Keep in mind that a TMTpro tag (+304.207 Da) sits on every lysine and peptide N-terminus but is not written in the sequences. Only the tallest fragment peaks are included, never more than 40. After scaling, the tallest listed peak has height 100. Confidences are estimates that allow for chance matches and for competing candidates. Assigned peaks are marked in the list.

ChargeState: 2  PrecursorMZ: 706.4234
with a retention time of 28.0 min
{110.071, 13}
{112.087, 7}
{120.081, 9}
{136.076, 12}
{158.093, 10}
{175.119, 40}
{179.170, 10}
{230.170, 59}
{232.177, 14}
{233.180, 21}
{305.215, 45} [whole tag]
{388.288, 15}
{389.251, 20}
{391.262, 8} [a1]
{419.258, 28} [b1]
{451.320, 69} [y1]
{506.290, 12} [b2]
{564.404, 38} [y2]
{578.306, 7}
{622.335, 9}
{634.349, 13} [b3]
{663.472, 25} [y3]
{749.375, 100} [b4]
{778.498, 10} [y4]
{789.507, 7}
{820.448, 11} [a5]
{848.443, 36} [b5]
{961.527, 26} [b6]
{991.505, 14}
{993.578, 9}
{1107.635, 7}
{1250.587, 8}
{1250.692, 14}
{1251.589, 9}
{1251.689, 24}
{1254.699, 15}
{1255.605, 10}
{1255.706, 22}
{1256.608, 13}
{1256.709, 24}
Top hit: NSQDVLK (99%)
Modified residues: only the fixed ones
Calculated mass: 1410.8328 Da
Intensity explained: 50%
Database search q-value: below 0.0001
Protein's organism: Homo sapiens
Residues whose order the peaks leave open: none

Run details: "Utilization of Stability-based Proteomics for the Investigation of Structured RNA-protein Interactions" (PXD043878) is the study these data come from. The sample was obtained from Homo sapiens. For digestion, trypsin was used. The mass spectrometer used was Orbitrap Exploris 480, with HCD as the fragmentation method.